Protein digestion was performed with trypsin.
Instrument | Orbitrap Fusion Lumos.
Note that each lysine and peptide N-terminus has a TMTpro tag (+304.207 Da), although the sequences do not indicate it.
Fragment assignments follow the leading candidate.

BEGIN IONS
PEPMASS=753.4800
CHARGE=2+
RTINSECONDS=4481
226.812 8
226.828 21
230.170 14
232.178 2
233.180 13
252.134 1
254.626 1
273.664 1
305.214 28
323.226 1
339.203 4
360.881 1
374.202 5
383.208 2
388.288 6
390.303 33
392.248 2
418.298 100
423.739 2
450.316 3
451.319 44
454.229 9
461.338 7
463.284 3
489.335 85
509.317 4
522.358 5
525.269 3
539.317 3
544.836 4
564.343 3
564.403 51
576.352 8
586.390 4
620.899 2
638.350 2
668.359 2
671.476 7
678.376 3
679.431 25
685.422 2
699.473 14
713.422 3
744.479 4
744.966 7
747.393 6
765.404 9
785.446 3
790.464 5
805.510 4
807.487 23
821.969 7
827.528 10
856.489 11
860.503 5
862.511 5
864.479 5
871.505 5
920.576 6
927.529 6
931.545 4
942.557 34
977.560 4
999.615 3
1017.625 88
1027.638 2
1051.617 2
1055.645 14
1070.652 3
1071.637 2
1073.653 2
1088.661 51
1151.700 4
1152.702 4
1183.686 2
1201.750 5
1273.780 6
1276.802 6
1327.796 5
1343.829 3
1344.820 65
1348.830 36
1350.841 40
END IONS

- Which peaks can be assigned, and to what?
  451.319: y1 +K; 564.403: y2 +L; 679.431: y3 +D; 807.487: y4 +Q; 920.576: y5 +L; 1017.625: y6 +P; 509.317: y6^2+; 1088.661: y7 +A; 544.836: y7^2+; 418.298: b1 +I; 489.335: b2 +A; 586.390: b3 +P; 699.473: b4 +L; 827.528: b5 +Q; 942.557: b6 +D; 1055.645: b7 +L; 790.464: y4-NH3; 999.615: y6-H2O; 1070.652: y7-H2O; 1071.637: y7-NH3; 390.303: a1; 461.338: a2; 671.476: a4; 744.479: precursor-H2O^2+; 744.966: precursor-NH3^2+; 339.203: PLQ internal; 454.229: PLQD internal; 305.214: cleaved tag

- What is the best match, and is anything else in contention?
  - IAPLQDLK - 99%

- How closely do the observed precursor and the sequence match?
  The m/z calculates to 753.4810, so the error is -1.3 ppm.

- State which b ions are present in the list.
  b1, b2, b3, b4, b5, b6 and b7.

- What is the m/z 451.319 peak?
  m/z 451.319 corresponds to y1, i.e. the last residue (K), charge 1+.